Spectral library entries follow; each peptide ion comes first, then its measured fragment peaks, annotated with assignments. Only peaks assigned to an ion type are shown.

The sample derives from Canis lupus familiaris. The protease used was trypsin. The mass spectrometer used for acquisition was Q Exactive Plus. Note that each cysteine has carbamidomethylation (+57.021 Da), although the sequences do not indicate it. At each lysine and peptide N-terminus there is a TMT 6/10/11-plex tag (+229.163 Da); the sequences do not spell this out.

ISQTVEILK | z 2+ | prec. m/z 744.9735
101.071;6.8 [immonium Q]
102.055;5.1 [immonium E]
230.170;100.0 [whole tag]
343.255;5.9 [b1+]
376.276;51.0 [y1+]
489.359;19.8 [y2+]
602.443;15.1 [y3+]
641.381;10.9 [b4-H2O+]
659.394;15.8 [b4+]
731.484;12.2 [y4+]
735.968;52.7 [p-H2O++]
740.449;10.4 [b5-H2O+]
758.464;11.2 [b5+]
830.560;9.0 [y5+]
869.490;11.0 [b6-H2O+]
887.504;12.3 [b6+]
1000.586;6.0 [b7+]
1113.667;4.8 [b8+]
Conf.: confident

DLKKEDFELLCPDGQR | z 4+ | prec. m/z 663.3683
101.071;15.2 [immonium Q]
102.055;10.1 [immonium E]
120.081;11.9 [immonium F]
133.043;22.3 [immonium C(cam)]
175.119;55.8 [y1+]
213.087;13.2 [int(PD)]
230.170;69.4 [whole tag]
286.643;7.7 [y5++]
317.202;8.3 [a1+]
345.196;12.2 [b1+]
360.199;100.0 [y3+]
472.961;80.4 [b6+++]
475.227;9.3 [y4+]
555.258;7.4 [y5-NH3+]
564.997;50.5 [b8+++]
572.279;49.4 [y5+]
602.692;34.3 [b9+++]
640.388;27.7 [b10+++]
693.733;11.8 [b11+++]
708.935;14.4 [b6++]
732.304;24.1 [y6+]
764.429;8.9 [b13+++]
769.429;9.6 [y15+++]
845.391;11.7 [y7+]
846.992;34.2 [b8++]
903.534;20.6 [b9++]
958.480;8.1 [y8+]
960.080;10.2 [b10++]
1234.586;17.5 [y10+]
Conf.: confident

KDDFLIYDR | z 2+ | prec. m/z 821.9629
112.087;8.1 [immonium R-NH3]
120.081;9.3 [immonium F]
136.076;16.2 [immonium Y]
158.092;9.0 [y1-NH3+]
175.119;92.5 [y1+]
230.170;100.0 [whole tag]
273.120;5.9 [y2-NH3+]
436.184;5.8 [y3-NH3+]
453.210;6.6 [y3+]
482.778;8.4 [b4++]
539.322;19.2 [b5++]
566.299;4.7 [y4+]
587.429;7.0 [b1+]
595.865;6.3 [b6++]
677.399;5.6 [b7++]
702.450;15.5 [b2+]
734.908;10.3 [b8++]
812.950;9.1 [p-H2O++]
813.456;15.4 [p-NH3++]
817.479;25.1 [b3+]
826.445;29.3 [y6+]
941.477;19.3 [y7+]
964.551;5.7 [b4+]
1077.632;6.4 [b5+]
1190.716;6.1 [b6+]
1468.792;19.1 [b8+]
Conf.: confident

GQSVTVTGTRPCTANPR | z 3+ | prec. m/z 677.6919
112.087;33.0 [immonium R-NH3]
158.093;22.9 [y1-NH3+]
175.119;56.3 [y1+]
230.170;100.0 [whole tag]
255.145;74.3 [y2-NH3+]
272.173;50.5 [y2+]
287.192;28.8 [b1+]
369.186;13.1 [y3-NH3+]
387.257;14.0 [a2+]
415.251;22.9 [b2+]
486.242;23.4 [y8++]
502.285;25.4 [b3+]
544.219;11.2 [int(PCTAN)]
558.299;13.1 [y5+]
573.358;19.2 [a4+]
601.353;26.9 [b4+]
608.846;17.2 [b10++]
609.350;21.4 [b10++ isotope]
671.687;17.3 [p-H2O+++]
684.396;20.0 [b5-H2O+]
702.396;44.1 [b5+]
801.468;22.8 [b6+]
815.382;69.2 [y7+]
823.433;20.4 [b14++]
880.455;44.6 [b15++]
954.454;20.0 [y8-NH3+]
1112.526;20.4 [y10-NH3+]
1213.571;19.7 [y11-NH3+]
Conf.: confident

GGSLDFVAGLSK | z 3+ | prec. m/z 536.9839
120.081;100.0 [immonium F]
228.134;2.2 [int(VAG)]
230.170;23.2 [whole tag]
376.275;24.2 [y1+]
431.243;6.4 [b3+]
445.299;2.3 [y2-H2O+]
463.307;51.6 [y2+]
544.328;6.7 [b4+]
576.392;8.5 [y3+]
633.413;28.5 [y4+]
659.355;92.5 [b5+]
704.450;20.8 [y5+]
778.429;7.0 [a6+]
806.424;48.7 [b6+]
877.499;2.4 [a7+]
905.493;4.7 [b7+]
976.531;2.5 [b8+]
1033.551;5.5 [b9+]
Conf.: confident

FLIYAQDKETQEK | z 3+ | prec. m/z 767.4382
101.071;5.0 [immonium Q]
102.055;6.6 [immonium E]
120.081;9.6 [immonium F]
136.076;19.0 [immonium Y]
230.170;100.0 [whole tag]
349.243;7.3 [a1+]
376.276;34.2 [y1+]
377.239;19.3 [b1+]
490.323;20.7 [b2+]
505.320;6.1 [y2+]
603.409;15.0 [b3+]
610.867;23.6 [y6++]
734.426;7.3 [y4+]
761.773;5.5 [p-NH3+++]
783.950;4.7 [b9++]
837.506;2.9 [b5+]
849.464;6.3 [y10++]
863.472;5.4 [y5+]
906.001;5.4 [y11++]
962.534;10.5 [y12++]
1080.588;7.8 [b7+]
Conf.: confident